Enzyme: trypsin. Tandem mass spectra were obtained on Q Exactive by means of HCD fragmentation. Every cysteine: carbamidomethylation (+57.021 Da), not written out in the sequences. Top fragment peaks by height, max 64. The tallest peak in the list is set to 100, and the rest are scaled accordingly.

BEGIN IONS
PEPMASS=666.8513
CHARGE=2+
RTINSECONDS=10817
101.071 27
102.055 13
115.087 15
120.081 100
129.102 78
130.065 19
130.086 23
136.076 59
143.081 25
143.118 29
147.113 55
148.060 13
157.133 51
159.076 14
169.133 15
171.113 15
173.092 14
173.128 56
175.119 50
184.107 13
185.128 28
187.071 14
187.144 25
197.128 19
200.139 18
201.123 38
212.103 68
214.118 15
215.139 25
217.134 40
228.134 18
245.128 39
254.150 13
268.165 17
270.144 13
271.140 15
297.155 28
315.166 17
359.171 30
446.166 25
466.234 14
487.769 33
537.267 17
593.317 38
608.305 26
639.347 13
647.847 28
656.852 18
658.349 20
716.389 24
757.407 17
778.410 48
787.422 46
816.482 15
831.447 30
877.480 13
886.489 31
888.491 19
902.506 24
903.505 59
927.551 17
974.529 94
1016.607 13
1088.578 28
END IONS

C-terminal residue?
It is lysine (K).

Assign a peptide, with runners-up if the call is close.
FPNPVGLAAGFDK [99%]

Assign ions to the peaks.
120.08: imm. F; 974.53: y10; 129.10: y1-H2O; 147.11: y1; 778.41: y8; 217.13: a2; 245.13: b2; 593.32: y12++; 487.77: y10++; 359.17: b3; 1088.58: y11; 608.31: y6; 130.09: y1-NH3; 537.27: y5; 466.23: y4; 254.15: internal-PVG; 877.48: y9